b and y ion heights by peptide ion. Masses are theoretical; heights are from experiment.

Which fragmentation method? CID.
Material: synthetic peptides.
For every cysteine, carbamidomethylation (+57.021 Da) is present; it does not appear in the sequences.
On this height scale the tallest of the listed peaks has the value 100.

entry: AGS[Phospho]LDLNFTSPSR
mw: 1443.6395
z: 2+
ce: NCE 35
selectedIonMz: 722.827
m/z:262.151 rel_int:3 label:y2
m/z:296.064 rel_int:6 label:b3
m/z:359.204 rel_int:71 label:y3
m/z:409.148 rel_int:2 label:b4
m/z:446.236 rel_int:98 label:y4
m/z:461.243 rel_int:1 label:y8++
m/z:518.757 rel_int:2 label:y9++
m/z:524.175 rel_int:18 label:b5
m/z:547.283 rel_int:76 label:y5
m/z:575.299 rel_int:2 label:y10++
m/z:637.259 rel_int:15 label:b6
m/z:658.798 rel_int:6 label:y11++
m/z:687.308 rel_int:7 label:y12++
m/z:694.352 rel_int:100 label:y6
m/z:751.302 rel_int:7 label:b7
m/z:808.395 rel_int:66 label:y7
m/z:898.371 rel_int:8 label:b8
m/z:921.479 rel_int:36 label:y8
m/z:999.418 rel_int:6 label:b9
m/z:1036.506 rel_int:32 label:y9
m/z:1086.450 rel_int:5 label:b10
m/z:1149.590 rel_int:6 label:y10
m/z:1183.503 rel_int:1 label:b11
m/z:1270.535 rel_int:2 label:b12

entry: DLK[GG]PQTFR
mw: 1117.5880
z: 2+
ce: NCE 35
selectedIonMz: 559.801
m/z:175.119 rel_int:2 label:y1
m/z:229.118 rel_int:1 label:b2
m/z:322.187 rel_int:5 label:y2
m/z:423.235 rel_int:4 label:y3
m/z:445.746 rel_int:51 label:y6++
m/z:471.256 rel_int:81 label:b3
m/z:472.745 rel_int:2 label:b7++
m/z:502.288 rel_int:10 label:y7++
m/z:551.294 rel_int:38 label:y4
m/z:648.346 rel_int:100 label:y5
m/z:696.367 rel_int:2 label:b5
m/z:797.415 rel_int:2 label:b6
m/z:890.484 rel_int:3 label:y6
m/z:944.484 rel_int:2 label:b7

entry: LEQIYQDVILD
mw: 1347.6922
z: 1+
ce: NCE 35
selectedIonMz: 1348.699
m/z:484.277 rel_int:1 label:b4
m/z:647.340 rel_int:1 label:b5
m/z:702.367 rel_int:1 label:y6
m/z:775.398 rel_int:5 label:b6
m/z:865.430 rel_int:3 label:y7
m/z:890.425 rel_int:7 label:b7
m/z:989.494 rel_int:48 label:b8
m/z:1102.578 rel_int:100 label:b9
m/z:1106.573 rel_int:1 label:y9
m/z:1215.662 rel_int:83 label:b10

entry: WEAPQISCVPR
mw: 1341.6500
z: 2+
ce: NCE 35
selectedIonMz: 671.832
m/z:272.172 rel_int:13 label:y2
m/z:316.129 rel_int:27 label:b2
m/z:371.240 rel_int:6 label:y3
m/z:387.166 rel_int:33 label:b3
m/z:430.226 rel_int:2 label:y7++
m/z:478.753 rel_int:46 label:y8++
m/z:514.271 rel_int:72 label:y9++
m/z:531.271 rel_int:8 label:y4
m/z:578.793 rel_int:1 label:y10++
m/z:612.278 rel_int:3 label:b5
m/z:618.303 rel_int:35 label:y5
m/z:725.362 rel_int:18 label:b6
m/z:731.387 rel_int:11 label:y6
m/z:812.394 rel_int:4 label:b7
m/z:859.445 rel_int:4 label:y7
m/z:956.498 rel_int:100 label:y8
m/z:972.424 rel_int:2 label:b8
m/z:1027.535 rel_int:50 label:y9
m/z:1071.493 rel_int:13 label:b9
m/z:1156.578 rel_int:1 label:y10

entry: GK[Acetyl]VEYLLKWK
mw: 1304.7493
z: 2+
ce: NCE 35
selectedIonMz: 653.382
m/z:228.134 rel_int:35 label:b2
m/z:310.158 rel_int:2 label:b5++
m/z:327.203 rel_int:25 label:b3
m/z:333.192 rel_int:36 label:y2
m/z:344.231 rel_int:2 label:y5++
m/z:366.700 rel_int:2 label:b6++
m/z:423.242 rel_int:4 label:b7++
m/z:425.763 rel_int:3 label:y6++
m/z:456.245 rel_int:11 label:b4
m/z:461.287 rel_int:27 label:y3
m/z:487.289 rel_int:4 label:b8++
m/z:490.284 rel_int:4 label:y7++
m/z:539.818 rel_int:24 label:y8++
m/z:574.371 rel_int:34 label:y4
m/z:580.329 rel_int:11 label:b9++
m/z:619.309 rel_int:12 label:b5
m/z:624.871 rel_int:90 label:y9++
m/z:687.455 rel_int:37 label:y5
m/z:732.393 rel_int:22 label:b6
m/z:845.477 rel_int:43 label:b7
m/z:850.519 rel_int:52 label:y6
m/z:973.572 rel_int:8 label:b8
m/z:979.561 rel_int:100 label:y7
m/z:1078.630 rel_int:78 label:y8
m/z:1159.651 rel_int:37 label:b9

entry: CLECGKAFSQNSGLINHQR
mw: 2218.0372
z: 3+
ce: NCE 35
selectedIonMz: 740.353
m/z:274.122 rel_int:13 label:b2
m/z:277.643 rel_int:2 label:y4++
m/z:303.178 rel_int:13 label:y2
m/z:334.185 rel_int:4 label:y5++
m/z:390.727 rel_int:3 label:y6++
m/z:403.165 rel_int:27 label:b3
m/z:410.178 rel_int:2 label:b7++
m/z:419.238 rel_int:9 label:y7++
m/z:440.236 rel_int:17 label:y3
m/z:462.754 rel_int:11 label:y8++
m/z:519.776 rel_int:9 label:y9++
m/z:527.228 rel_int:3 label:b9++
m/z:554.279 rel_int:62 label:y4
m/z:563.195 rel_int:5 label:b4
m/z:583.805 rel_int:5 label:y10++
m/z:591.258 rel_int:4 label:b10++
m/z:620.217 rel_int:6 label:b5
m/z:627.321 rel_int:22 label:y11++
m/z:648.279 rel_int:8 label:b11++
m/z:667.363 rel_int:57 label:y5
m/z:691.795 rel_int:13 label:b12++
m/z:700.855 rel_int:9 label:y12++
m/z:720.306 rel_int:4 label:b13++
m/z:748.312 rel_int:6 label:b6
m/z:776.848 rel_int:6 label:b14++
m/z:780.448 rel_int:13 label:y6
m/z:800.421 rel_int:7 label:y14++
m/z:819.349 rel_int:7 label:b7
m/z:828.932 rel_int:40 label:y15++
m/z:833.390 rel_int:2 label:b15++
m/z:837.469 rel_int:47 label:y7
m/z:890.411 rel_int:5 label:b16++
m/z:908.947 rel_int:70 label:y16++
m/z:924.501 rel_int:31 label:y8
m/z:958.941 rel_int:19 label:b17++
m/z:966.417 rel_int:17 label:b8
m/z:973.469 rel_int:100 label:y17++
m/z:1022.970 rel_int:12 label:b18++
m/z:1030.010 rel_int:3 label:y18++
m/z:1038.544 rel_int:22 label:y9
m/z:1053.449 rel_int:6 label:b9
m/z:1166.603 rel_int:3 label:y10
m/z:1181.508 rel_int:6 label:b10
m/z:1253.635 rel_int:4 label:y11
m/z:1295.551 rel_int:3 label:b11
m/z:1382.583 rel_int:1 label:b12
m/z:1439.604 rel_int:1 label:b13
m/z:1665.772 rel_int:1 label:b15

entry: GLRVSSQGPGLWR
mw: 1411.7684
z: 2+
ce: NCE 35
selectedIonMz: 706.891
m/z:300.677 rel_int:2 label:b6++
m/z:327.214 rel_int:35 label:b3
m/z:343.193 rel_int:3 label:y6++
m/z:361.198 rel_int:15 label:y2
m/z:393.217 rel_int:2 label:b8++
m/z:407.222 rel_int:3 label:y7++
m/z:426.282 rel_int:10 label:b4
m/z:441.743 rel_int:2 label:b9++
m/z:470.254 rel_int:8 label:b10++
m/z:474.282 rel_int:6 label:y3
m/z:494.254 rel_int:3 label:y9++
m/z:513.314 rel_int:11 label:b5
m/z:526.796 rel_int:5 label:b11++
m/z:531.304 rel_int:5 label:y4
m/z:543.788 rel_int:3 label:y10++
m/z:600.346 rel_int:11 label:b6
m/z:619.836 rel_int:11 label:b12++
m/z:621.839 rel_int:16 label:y11++
m/z:628.357 rel_int:27 label:y5
m/z:678.381 rel_int:35 label:y12++
m/z:685.378 rel_int:100 label:y6
m/z:728.405 rel_int:26 label:b7
m/z:785.426 rel_int:27 label:b8
m/z:813.437 rel_int:18 label:y7
m/z:882.479 rel_int:5 label:b9
m/z:900.469 rel_int:31 label:y8
m/z:939.501 rel_int:18 label:b10
m/z:987.501 rel_int:77 label:y9
m/z:1052.585 rel_int:48 label:b11
m/z:1086.569 rel_int:71 label:y10
m/z:1238.664 rel_int:35 label:b12

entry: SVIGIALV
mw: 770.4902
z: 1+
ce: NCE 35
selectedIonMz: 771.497
m/z:300.192 rel_int:2 label:b3
m/z:357.213 rel_int:4 label:b4
m/z:470.297 rel_int:17 label:b5
m/z:472.313 rel_int:5 label:y5
m/z:541.334 rel_int:50 label:b6
m/z:585.397 rel_int:26 label:y6
m/z:654.419 rel_int:100 label:b7

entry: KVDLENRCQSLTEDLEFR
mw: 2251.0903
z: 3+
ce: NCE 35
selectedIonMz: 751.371
m/z:228.171 rel_int:1 label:b2
m/z:322.187 rel_int:17 label:y2
m/z:343.198 rel_int:3 label:b3
m/z:428.238 rel_int:1 label:b7++
m/z:451.230 rel_int:2 label:y3
m/z:456.282 rel_int:2 label:b4
m/z:508.253 rel_int:3 label:b8++
m/z:564.314 rel_int:26 label:y4
m/z:572.282 rel_int:3 label:b9++
m/z:585.324 rel_int:6 label:b5
m/z:615.798 rel_int:4 label:b10++
m/z:672.340 rel_int:18 label:b11++
m/z:679.341 rel_int:11 label:y5
m/z:699.367 rel_int:2 label:b6
m/z:722.864 rel_int:10 label:b12++
m/z:777.372 rel_int:7 label:y12++
m/z:787.386 rel_int:4 label:b13++
m/z:808.384 rel_int:12 label:y6
m/z:834.394 rel_int:37 label:y13++
m/z:844.899 rel_int:29 label:b14++
m/z:855.468 rel_int:2 label:b7
m/z:898.915 rel_int:21 label:y14++
m/z:901.441 rel_int:9 label:b15++
m/z:909.431 rel_int:24 label:y7
m/z:955.457 rel_int:43 label:y15++
m/z:965.962 rel_int:32 label:b16++
m/z:1012.971 rel_int:100 label:y16++
m/z:1015.499 rel_int:4 label:b8
m/z:1022.515 rel_int:7 label:y8
m/z:1039.497 rel_int:2 label:b17++
m/z:1062.505 rel_int:73 label:y17++
m/z:1109.547 rel_int:6 label:y9
m/z:1397.637 rel_int:1 label:y11

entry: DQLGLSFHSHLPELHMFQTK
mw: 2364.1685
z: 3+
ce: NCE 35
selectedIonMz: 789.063
m/z:244.093 rel_int:9 label:b2
m/z:262.147 rel_int:2 label:y4++
m/z:357.177 rel_int:4 label:b3
m/z:376.219 rel_int:2 label:y3
m/z:396.197 rel_int:3 label:y6++
m/z:414.198 rel_int:4 label:b4
m/z:449.725 rel_int:1 label:b8++
m/z:452.739 rel_int:3 label:y7++
m/z:493.241 rel_int:1 label:b9++
m/z:517.260 rel_int:1 label:y8++
m/z:523.287 rel_int:4 label:y4
m/z:527.282 rel_int:4 label:b5
m/z:561.770 rel_int:13 label:b10++
m/z:565.787 rel_int:44 label:y9++
m/z:614.314 rel_int:2 label:b6
m/z:618.312 rel_int:12 label:b11++
m/z:622.329 rel_int:10 label:y10++
m/z:654.328 rel_int:7 label:y5
m/z:666.838 rel_int:4 label:b12++
m/z:690.858 rel_int:7 label:y11++
m/z:731.360 rel_int:7 label:b13++
m/z:734.374 rel_int:8 label:y12++
m/z:761.383 rel_int:29 label:b7
m/z:802.904 rel_int:8 label:y13++
m/z:856.431 rel_int:6 label:b15++
m/z:876.438 rel_int:11 label:y14++
m/z:898.442 rel_int:6 label:b8
m/z:904.471 rel_int:7 label:y7
m/z:919.954 rel_int:51 label:y15++
m/z:921.951 rel_int:6 label:b16++
m/z:976.496 rel_int:17 label:y16++
m/z:985.474 rel_int:4 label:b9
m/z:995.486 rel_int:8 label:b17++
m/z:1005.007 rel_int:100 label:y17++
m/z:1033.514 rel_int:3 label:y8
m/z:1059.515 rel_int:8 label:b18++
m/z:1061.549 rel_int:70 label:y18++
m/z:1110.039 rel_int:6 label:b19++
m/z:1122.533 rel_int:6 label:b10
m/z:1130.566 rel_int:34 label:y9
m/z:1235.617 rel_int:20 label:b11
m/z:1243.650 rel_int:3 label:y10
m/z:1332.670 rel_int:2 label:b12
m/z:1380.709 rel_int:1 label:y11
m/z:1467.741 rel_int:1 label:y12

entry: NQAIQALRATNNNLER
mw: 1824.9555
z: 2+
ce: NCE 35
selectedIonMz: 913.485
m/z:304.162 rel_int:3 label:y2
m/z:314.146 rel_int:32 label:b3
m/z:417.246 rel_int:6 label:y3
m/z:427.230 rel_int:9 label:b4
m/z:531.289 rel_int:11 label:y4
m/z:544.284 rel_int:3 label:y9++
m/z:555.289 rel_int:3 label:b5
m/z:591.323 rel_int:4 label:b11++
m/z:600.826 rel_int:6 label:y10++
m/z:626.326 rel_int:8 label:b6
m/z:636.344 rel_int:13 label:y11++
m/z:645.331 rel_int:16 label:y5
m/z:648.344 rel_int:3 label:b12++
m/z:700.374 rel_int:6 label:y12++
m/z:705.366 rel_int:7 label:b13++
m/z:739.410 rel_int:10 label:b7
m/z:756.916 rel_int:7 label:y13++
m/z:759.374 rel_int:21 label:y6
m/z:761.908 rel_int:7 label:b14++
m/z:792.434 rel_int:22 label:y14++
m/z:826.429 rel_int:7 label:b15++
m/z:856.464 rel_int:15 label:y15++
m/z:860.422 rel_int:42 label:y7
m/z:895.511 rel_int:75 label:b8
m/z:931.459 rel_int:85 label:y8
m/z:966.548 rel_int:20 label:b9
m/z:1067.596 rel_int:19 label:b10
m/z:1087.560 rel_int:4 label:y9
m/z:1181.639 rel_int:25 label:b11
m/z:1200.644 rel_int:2 label:y10
m/z:1271.682 rel_int:3 label:y11
m/z:1295.682 rel_int:22 label:b12
m/z:1399.740 rel_int:2 label:y12
m/z:1409.724 rel_int:20 label:b13
m/z:1522.808 rel_int:13 label:b14
m/z:1651.851 rel_int:100 label:b15

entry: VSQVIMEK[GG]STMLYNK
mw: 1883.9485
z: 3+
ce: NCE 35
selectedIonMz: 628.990
m/z:187.108 rel_int:4 label:b2
m/z:261.156 rel_int:8 label:y2
m/z:269.155 rel_int:1 label:y4++
m/z:315.166 rel_int:11 label:b3
m/z:334.675 rel_int:1 label:y5++
m/z:385.199 rel_int:3 label:y6++
m/z:414.235 rel_int:15 label:b4
m/z:424.219 rel_int:18 label:y3
m/z:428.715 rel_int:5 label:y7++
m/z:515.273 rel_int:12 label:b8++
m/z:527.319 rel_int:18 label:b5
m/z:537.303 rel_int:23 label:y4
m/z:549.784 rel_int:22 label:y8++
m/z:558.790 rel_int:4 label:b9++
m/z:609.313 rel_int:11 label:b10++
m/z:614.306 rel_int:23 label:y9++
m/z:658.359 rel_int:11 label:b6
m/z:668.344 rel_int:23 label:y5
m/z:674.834 rel_int:5 label:b11++
m/z:679.826 rel_int:55 label:y10++
m/z:731.376 rel_int:4 label:b12++
m/z:736.368 rel_int:49 label:y11++
m/z:769.391 rel_int:18 label:y6
m/z:785.902 rel_int:38 label:y12++
m/z:787.402 rel_int:9 label:b7
m/z:812.907 rel_int:4 label:b13++
m/z:849.931 rel_int:100 label:y13++
m/z:856.423 rel_int:17 label:y7
m/z:869.929 rel_int:4 label:b14++
m/z:893.447 rel_int:41 label:y14++
m/z:1029.540 rel_int:2 label:b8
m/z:1098.561 rel_int:2 label:y8
m/z:1116.572 rel_int:1 label:b9

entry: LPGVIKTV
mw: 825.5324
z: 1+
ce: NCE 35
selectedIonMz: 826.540
m/z:268.166 rel_int:2 label:b3
m/z:347.229 rel_int:14 label:y3
m/z:367.234 rel_int:45 label:b4
m/z:460.313 rel_int:14 label:y4
m/z:480.318 rel_int:75 label:b5
m/z:559.381 rel_int:3 label:y5
m/z:608.413 rel_int:100 label:b6
m/z:616.403 rel_int:25 label:y6
m/z:709.461 rel_int:64 label:b7
m/z:713.456 rel_int:17 label:y7

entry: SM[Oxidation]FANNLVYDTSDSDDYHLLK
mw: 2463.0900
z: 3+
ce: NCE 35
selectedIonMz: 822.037
m/z:235.075 rel_int:1 label:b2
m/z:382.143 rel_int:4 label:b3
m/z:453.180 rel_int:2 label:b4
m/z:510.340 rel_int:2 label:y4
m/z:596.778 rel_int:1 label:y10++
m/z:647.302 rel_int:3 label:y11++
m/z:673.403 rel_int:3 label:y5
m/z:681.266 rel_int:2 label:b6
m/z:704.815 rel_int:4 label:y12++
m/z:786.347 rel_int:14 label:y13++
m/z:788.430 rel_int:2 label:y6
m/z:794.350 rel_int:3 label:b7
m/z:835.881 rel_int:8 label:y14++
m/z:892.423 rel_int:5 label:y15++
m/z:893.419 rel_int:3 label:b8
m/z:903.457 rel_int:2 label:y7
m/z:949.444 rel_int:10 label:y16++
m/z:990.489 rel_int:2 label:y8
m/z:1006.466 rel_int:21 label:y17++
m/z:1041.984 rel_int:28 label:y18++
m/z:1056.482 rel_int:1 label:b9
m/z:1102.958 rel_int:2 label:b19++
m/z:1105.516 rel_int:3 label:y9
m/z:1115.519 rel_int:100 label:y19++
m/z:1159.500 rel_int:2 label:b20++
m/z:1192.548 rel_int:3 label:y10
m/z:1293.596 rel_int:2 label:y11
m/z:1408.623 rel_int:2 label:y12
m/z:1571.686 rel_int:3 label:y13